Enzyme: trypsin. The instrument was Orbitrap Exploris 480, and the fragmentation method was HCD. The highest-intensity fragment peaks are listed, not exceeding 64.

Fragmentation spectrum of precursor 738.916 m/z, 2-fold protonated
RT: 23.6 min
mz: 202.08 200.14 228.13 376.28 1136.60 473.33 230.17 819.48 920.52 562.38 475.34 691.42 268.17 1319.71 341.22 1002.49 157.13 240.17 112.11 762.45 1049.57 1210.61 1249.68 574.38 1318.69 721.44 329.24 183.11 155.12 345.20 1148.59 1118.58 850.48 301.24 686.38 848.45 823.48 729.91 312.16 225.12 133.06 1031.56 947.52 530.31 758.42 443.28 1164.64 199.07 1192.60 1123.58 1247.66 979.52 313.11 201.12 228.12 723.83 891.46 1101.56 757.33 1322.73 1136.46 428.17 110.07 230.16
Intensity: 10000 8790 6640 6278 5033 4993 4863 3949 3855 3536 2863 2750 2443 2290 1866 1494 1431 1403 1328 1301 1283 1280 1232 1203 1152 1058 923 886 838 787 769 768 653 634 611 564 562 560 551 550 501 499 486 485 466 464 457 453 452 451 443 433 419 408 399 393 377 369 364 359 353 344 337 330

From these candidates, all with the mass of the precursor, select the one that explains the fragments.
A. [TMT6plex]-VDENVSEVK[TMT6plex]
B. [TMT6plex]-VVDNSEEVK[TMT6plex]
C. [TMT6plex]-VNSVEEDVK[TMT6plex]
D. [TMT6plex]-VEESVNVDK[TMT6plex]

C ([TMT6plex]-VNSVEEDVK[TMT6plex]). Matched ions (b and y): 7 for A, 6 for B, 11 for C and 4 for D.

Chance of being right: 99%
Matched peaks: 376.28 -> y1, 475.34 -> y2, 848.45 -> y5, 947.52 -> y6, 1148.59 -> y8, 329.24 -> b1, 443.28 -> b2, 530.31 -> b3, 758.42 -> b5, 1002.49 -> b7, 1101.56 -> b8, 301.24 -> a1, 729.91 -> p-18(2+), 230.17 -> whole tag